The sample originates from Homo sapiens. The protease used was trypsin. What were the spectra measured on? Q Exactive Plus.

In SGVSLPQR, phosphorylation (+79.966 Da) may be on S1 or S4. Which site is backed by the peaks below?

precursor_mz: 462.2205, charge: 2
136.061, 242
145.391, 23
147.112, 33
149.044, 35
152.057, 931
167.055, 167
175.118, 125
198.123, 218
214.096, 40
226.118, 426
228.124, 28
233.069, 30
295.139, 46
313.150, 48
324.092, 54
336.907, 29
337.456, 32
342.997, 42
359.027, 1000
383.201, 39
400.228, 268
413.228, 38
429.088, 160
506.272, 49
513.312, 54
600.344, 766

S[Phospho]GVSLPQR, modified at S1. For b3 at 324.092 and y5 at 600.344, S1 gives a match and placement on S4 gives none.

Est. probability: 0.99
Peak annotations:
* 175.12 = y1
* 226.12 = b3-H3PO4
* 313.15 = b4-H3PO4
* 324.09 = b3
* 383.20 = y3-NH3
* 400.23 = y3
* 413.23 = precursor-H3PO4++
* 513.31 = y4
* 600.34 = y5